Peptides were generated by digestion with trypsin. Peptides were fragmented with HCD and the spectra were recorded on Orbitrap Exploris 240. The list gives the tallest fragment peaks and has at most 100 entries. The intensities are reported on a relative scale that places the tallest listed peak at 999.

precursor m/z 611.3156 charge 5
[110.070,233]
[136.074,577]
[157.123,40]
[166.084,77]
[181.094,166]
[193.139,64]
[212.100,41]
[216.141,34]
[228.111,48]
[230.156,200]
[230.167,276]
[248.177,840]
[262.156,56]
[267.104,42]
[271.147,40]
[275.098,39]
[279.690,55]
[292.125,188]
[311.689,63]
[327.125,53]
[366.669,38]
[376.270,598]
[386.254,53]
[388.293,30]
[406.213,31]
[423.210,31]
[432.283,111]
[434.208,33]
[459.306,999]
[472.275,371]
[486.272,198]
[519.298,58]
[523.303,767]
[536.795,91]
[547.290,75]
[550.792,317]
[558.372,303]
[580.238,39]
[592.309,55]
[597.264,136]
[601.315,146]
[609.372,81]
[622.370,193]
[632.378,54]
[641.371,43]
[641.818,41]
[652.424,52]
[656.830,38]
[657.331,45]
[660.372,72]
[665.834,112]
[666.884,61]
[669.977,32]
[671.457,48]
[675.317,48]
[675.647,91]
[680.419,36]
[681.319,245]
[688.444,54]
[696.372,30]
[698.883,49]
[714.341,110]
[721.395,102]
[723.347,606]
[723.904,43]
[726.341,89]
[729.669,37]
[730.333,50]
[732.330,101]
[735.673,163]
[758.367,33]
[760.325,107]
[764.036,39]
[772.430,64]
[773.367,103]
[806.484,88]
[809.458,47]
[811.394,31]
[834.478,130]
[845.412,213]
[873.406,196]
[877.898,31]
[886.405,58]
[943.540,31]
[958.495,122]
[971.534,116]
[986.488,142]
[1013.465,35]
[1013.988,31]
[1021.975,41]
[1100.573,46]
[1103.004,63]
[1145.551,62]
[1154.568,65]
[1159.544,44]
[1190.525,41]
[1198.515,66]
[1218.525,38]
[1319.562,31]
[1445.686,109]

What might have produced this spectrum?
(tmt)-YQLSIHETEDPNDNRYLLVM(ox)K(tmt) (prob. 99%)

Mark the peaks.
immonium H 110.070 | immonium Y 136.074 | internal PN 212.100 | y2-CH4SO++ 230.156 | whole tag 230.167 | y2++ 262.156 | internal HE 267.104 | internal NR 271.147 | y3-CH4SO++ 279.690 | y3++ 311.689 | internal DPN 327.125 | y1+ 376.270 | internal NRY 434.208 | y2-CH4SO+ 459.306 | b6++ 486.272 | y2+ 523.303 | internal NRYL 547.290 | b7++ 550.792 | y3-CH4SO+ 558.372 | b8-H2O++ 592.309 | internal PNDNR 597.264 | b8++ 601.315 | y8-CH4SO++ 609.372 | y3+ 622.370 | y8++ 641.371 | b9-H2O++ 656.830 | b9-H2O++ iso1 657.331 | b9++ 665.834 | y9-CH4SO++ 666.884 | y4-CH4SO+ 671.457 | b15+++ 681.319 | y9++ 698.883 | b10-H2O++ 714.341 | b4+ 721.395 | b10++ 723.347 | b16+++ 735.673 | internal PNDNRY 760.325 | b17+++ 773.367 | a5+ 806.484 | b5+ 834.478 | b13-NH3++ 877.898 | b13++ 886.405 | a6+ 943.540 | b6+ 971.534 | b7+ 1100.573 | b16++ 1103.004 | b17++ 1159.544 | b10+ 1445.686